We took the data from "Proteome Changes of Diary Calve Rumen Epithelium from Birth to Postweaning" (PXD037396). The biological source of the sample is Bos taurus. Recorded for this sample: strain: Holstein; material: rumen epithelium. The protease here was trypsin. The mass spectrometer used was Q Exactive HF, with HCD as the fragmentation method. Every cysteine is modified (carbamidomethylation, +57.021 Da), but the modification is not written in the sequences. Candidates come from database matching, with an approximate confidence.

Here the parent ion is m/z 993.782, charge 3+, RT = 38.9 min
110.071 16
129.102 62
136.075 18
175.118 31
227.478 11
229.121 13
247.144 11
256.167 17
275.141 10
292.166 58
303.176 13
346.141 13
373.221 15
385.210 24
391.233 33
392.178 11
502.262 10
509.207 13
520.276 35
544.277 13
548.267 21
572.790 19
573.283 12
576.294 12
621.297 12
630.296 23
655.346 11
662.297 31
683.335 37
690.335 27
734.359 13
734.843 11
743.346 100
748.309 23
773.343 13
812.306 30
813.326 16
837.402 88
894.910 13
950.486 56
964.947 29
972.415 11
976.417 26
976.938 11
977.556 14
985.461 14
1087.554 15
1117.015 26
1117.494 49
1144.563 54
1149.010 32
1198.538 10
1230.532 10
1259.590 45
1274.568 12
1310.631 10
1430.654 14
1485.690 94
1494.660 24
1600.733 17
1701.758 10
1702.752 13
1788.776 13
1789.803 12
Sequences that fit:
  YKVEYPTM(ox)YSTDPEN(deam)GHIFNCIQR [0.65]
  YKVEYP(ox)TMYSTDPEN(deam)GHIFNCIQR [0.35]
The fragments leave the site open.
Observed mass: 2978.324 Da
Fragment annotation (first sequence):
743.346: y12++
1485.690: y12+
837.402: y6+
292.166: b2+
950.486: y7+
1144.563: y9+
1259.590: y10+
683.335: b5+
520.276: b4+
391.233: b3+
1149.010: y19++
175.118: y1+
690.335: y5+
976.417: y16++
1494.660: b12+
630.296: y10++
572.790: y9++
136.075: immonium Y
1600.733: y13+
110.071: immonium H
373.221: b3-H2O+
1087.554: y8+
1430.654: b12-CH4SO+
1702.752: b14-H2O+
509.207: internal YPTM(ox)
303.176: y2+
544.277: y8++
1788.776: y15+
346.141: internal PTM(ox)
894.910: y15++
576.294: y4+
655.346: a5+
734.843: y12-NH3++
392.178: internal VEY
1230.532: y20++
1198.538: y20-CH4SO++
502.262: b4-H2O+
1701.758: y14+
275.141: b2-NH3+